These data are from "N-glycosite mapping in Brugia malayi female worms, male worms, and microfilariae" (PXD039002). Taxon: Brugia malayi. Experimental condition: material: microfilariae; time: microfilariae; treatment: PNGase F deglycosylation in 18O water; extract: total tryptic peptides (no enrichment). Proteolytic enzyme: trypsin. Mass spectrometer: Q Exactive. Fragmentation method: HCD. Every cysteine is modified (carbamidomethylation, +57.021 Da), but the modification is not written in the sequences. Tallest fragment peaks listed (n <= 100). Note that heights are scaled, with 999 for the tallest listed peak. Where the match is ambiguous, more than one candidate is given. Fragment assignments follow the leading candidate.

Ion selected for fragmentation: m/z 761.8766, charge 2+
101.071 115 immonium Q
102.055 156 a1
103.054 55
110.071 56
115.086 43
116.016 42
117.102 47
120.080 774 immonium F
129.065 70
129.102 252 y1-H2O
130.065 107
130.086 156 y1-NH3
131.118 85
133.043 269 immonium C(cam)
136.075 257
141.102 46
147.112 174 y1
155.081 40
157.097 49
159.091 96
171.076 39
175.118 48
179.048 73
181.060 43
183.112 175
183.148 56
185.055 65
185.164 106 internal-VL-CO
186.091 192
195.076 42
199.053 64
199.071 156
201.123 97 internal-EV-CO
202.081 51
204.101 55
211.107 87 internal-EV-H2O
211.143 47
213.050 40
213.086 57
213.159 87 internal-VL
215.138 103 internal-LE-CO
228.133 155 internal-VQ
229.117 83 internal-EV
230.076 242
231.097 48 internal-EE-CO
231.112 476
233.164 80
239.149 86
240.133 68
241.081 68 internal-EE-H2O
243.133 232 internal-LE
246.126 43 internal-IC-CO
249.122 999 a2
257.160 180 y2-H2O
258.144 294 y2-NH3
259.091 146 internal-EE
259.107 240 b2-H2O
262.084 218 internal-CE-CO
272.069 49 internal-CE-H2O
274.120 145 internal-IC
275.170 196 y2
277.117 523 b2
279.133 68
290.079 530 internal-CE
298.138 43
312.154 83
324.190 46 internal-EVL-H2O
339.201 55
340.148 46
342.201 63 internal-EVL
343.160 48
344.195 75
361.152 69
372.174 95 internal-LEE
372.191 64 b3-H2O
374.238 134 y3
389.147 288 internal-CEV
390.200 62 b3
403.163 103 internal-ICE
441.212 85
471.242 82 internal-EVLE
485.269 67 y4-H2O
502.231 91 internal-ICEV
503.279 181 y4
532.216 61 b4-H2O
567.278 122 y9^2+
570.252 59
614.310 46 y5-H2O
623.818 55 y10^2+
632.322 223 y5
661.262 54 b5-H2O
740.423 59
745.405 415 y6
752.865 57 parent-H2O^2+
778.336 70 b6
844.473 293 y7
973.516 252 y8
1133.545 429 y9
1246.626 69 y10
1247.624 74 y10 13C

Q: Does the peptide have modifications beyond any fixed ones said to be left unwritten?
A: No modifications to list.

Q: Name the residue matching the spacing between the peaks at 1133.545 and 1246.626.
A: Gap of 113.081 observed, consistent with residue mass 113.084 for leucine or isoleucine (L/I).

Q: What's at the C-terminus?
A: Lysine [K].

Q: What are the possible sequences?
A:
- EFICEVLEEVQK	confident

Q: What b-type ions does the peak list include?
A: b2, b3 and b6.

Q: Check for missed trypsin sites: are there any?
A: Missed cleavages: none.

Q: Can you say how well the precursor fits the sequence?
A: That is an error of +0.1 ppm, since the calculated m/z is 761.8765.